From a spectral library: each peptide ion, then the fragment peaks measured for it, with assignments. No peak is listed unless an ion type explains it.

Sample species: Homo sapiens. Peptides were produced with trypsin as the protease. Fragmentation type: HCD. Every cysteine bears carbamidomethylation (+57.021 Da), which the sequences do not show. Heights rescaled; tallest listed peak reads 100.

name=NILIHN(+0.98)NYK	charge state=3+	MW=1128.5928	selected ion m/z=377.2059
110.072   35 "immonium H"
129.103   48 "y1-H2O"
130.087   31 "y1-NH3"
136.076   49 "immonium Y"
147.113   33 "y1"
199.181   46 "IL-CO internal"
200.140   53 "a2"
223.156   6 "IH-CO internal"
227.176   10 "IL internal"
230.078   6 "N(+0.98)N internal"
251.151   15 "IH internal"
253.095   11 "HN(+0.98) internal"
310.177   10 "y2"
338.657   100 "y5++"
364.236   5 "LIH internal"
367.137   7 "HN(+0.98)N internal"
395.200   61 "y6++"
424.221   15 "y3"
451.742   29 "y7++"
530.201   9 "HN(+0.98)NY internal"
539.249   35 "y4"
676.308   63 "y5"
789.393   11 "y6"
How sure: probable, 95%

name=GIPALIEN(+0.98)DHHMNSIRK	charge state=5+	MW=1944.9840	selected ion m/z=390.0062
102.056   18 "immonium E"
104.054   10 "immonium M"
110.072   34 "immonium H"
129.103   9 "y1-H2O"
130.087   5 "y1-NH3"
141.103   29 "PA-CO internal"
143.118   100 "a2"
147.113   6 "y1"
157.134   17 "AL-CO internal"
169.098   51 "PA internal"
171.113   15 "b2"
185.129   10 "AL internal"
253.094   9 "DH internal"
268.166   5 "b3"
275.126   6 "HH internal"
282.182   35 "IPA internal"
303.216   5 "y2"
339.204   16 "b4"
341.517   6 "y8+++"
374.711   6 "y6++"
379.859   8 "y9+++"
395.266   7 "IPAL internal"
416.299   5 "y3"
418.201   11 "y10+++"
424.295   7 "a5"
443.242   14 "y7++"
452.288   7 "b5"
503.330   15 "y4"
511.771   20 "y8++"
569.284   12 "y9++"
600.346   6 "y5-NH3"
617.374   17 "y5"
617.792   6 "y10-H2O++"
626.799   17 "y10++"
627.299   17 "y10++ isotope"
682.316   13 "y11-H2O++"
691.318   11 "y11++"
691.821   12 "y11++ isotope"
747.858   5 "y12++"
748.420   16 "y6"
885.476   10 "y7"
How sure: secure, 99%

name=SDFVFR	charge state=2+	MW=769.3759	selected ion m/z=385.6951
112.087   1 "immonium R-NH3"
120.081   60 "immonium F"
158.092   7 "y1-NH3"
175.071   21 "a2"
175.119   29 "y1"
203.066   16 "b2"
219.149   15 "FV-CO internal"
235.107   7 "DF-CO internal"
247.144   8 "FV internal"
263.104   2 "DF internal"
305.160   19 "y2-NH3"
322.187   44 "y2"
350.134   2 "b3"
404.229   2 "y3-NH3"
421.255   51 "y3"
551.297   4 "y4-NH3"
568.324   100 "y4"
665.336   2 "y5-H2O"
683.348   13 "y5"
How sure: secure, 99%

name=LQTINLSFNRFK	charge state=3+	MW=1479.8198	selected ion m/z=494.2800
120.081   9 "immonium F"
129.103   7 "y1-H2O"
147.113   7 "y1"
187.145   83 "TI-CO internal"
200.140   14 "IN-CO internal"
215.140   25 "TI internal"
225.124   26 "b2-NH3"
228.135   24 "IN internal"
242.151   40 "b2"
294.183   7 "y2"
325.188   8 "b3-H2O"
329.183   29 "TIN internal"
343.198   6 "b3"
399.718   8 "y6++"
456.261   10 "y7++"
504.771   6 "y8-NH3++"
513.281   43 "y8++"
552.316   8 "b5-H2O"
553.301   10 "b5-NH3"
564.327   24 "y4"
569.825   22 "y9++"
611.341   7 "y10-H2O++"
611.837   12 "y10-NH3++"
620.348   90 "y10++"
675.377   20 "y11-H2O++"
675.866   69 "y11-NH3++"
684.377   24 "y11++"
711.396   50 "y5"
781.404   11 "y6-NH3"
798.427   100 "y6"
911.511   30 "y7"
1008.533   15 "y8-NH3"
1025.556   76 "y8"
1138.640   7 "y9"
How sure: probable, 90%